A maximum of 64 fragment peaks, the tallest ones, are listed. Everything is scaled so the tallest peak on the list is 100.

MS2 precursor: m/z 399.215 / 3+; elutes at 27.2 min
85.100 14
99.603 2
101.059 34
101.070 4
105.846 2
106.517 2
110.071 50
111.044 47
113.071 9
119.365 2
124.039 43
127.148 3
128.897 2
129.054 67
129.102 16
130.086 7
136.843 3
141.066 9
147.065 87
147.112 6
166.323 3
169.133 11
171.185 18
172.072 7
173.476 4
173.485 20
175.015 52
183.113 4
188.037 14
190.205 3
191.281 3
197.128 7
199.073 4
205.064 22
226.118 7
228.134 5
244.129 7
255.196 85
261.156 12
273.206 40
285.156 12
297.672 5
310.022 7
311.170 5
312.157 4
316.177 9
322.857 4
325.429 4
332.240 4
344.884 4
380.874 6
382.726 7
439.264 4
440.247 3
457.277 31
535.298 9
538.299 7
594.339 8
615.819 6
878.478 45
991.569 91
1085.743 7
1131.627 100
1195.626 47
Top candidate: GM[+15.9949]INGLHPVNK
Confidence: 0.99
Chemical formula: C51H86N16O15S; Monoisotopic mass: 1194.6179 Da; Explained intensity: 34%; Cleavages seen: 7 of 10; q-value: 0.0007; Protein's organism: Homo sapiens; Precursor neutral mass: 1194.623 Da; Order not fixed by the main ion series: G1-M2, G5-L6, P8-V9
What each peak is:
* 110.071 = imm H
* 129.102 = y1-H2O
* 130.086 = y1-NH3
* 141.066 = b2-CH4SO
* 147.112 = y1
* 205.064 = b2
* 244.129 = y2-NH3
* 261.156 = y2
* 285.156 = int ING
* 297.672 = y5 2+
* 311.170 = int PVN
* 382.726 = y7 2+
* 439.264 = y4-H2O
* 440.247 = y4-NH3
* 457.277 = y4
* 538.299 = b6-CH4SO
* 594.339 = y5
* 878.478 = y8
* 991.569 = y9
* 1195.626 = precursor

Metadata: Sample: Homo sapiens. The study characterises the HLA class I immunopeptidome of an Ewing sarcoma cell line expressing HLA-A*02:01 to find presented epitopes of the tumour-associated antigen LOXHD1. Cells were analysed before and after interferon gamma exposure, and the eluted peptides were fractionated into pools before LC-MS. Experimental condition: run type: fraction series; strain: SK-N-MC expressing HLA-A*02:01; material: cells; health: Ewing sarcoma; treatment: untreated; extract: HLA class I peptides (bb7.2 immunoprecipitation); fraction: 6. Undigested sample; no protease applied. Acquisition instrument: Orbitrap Fusion.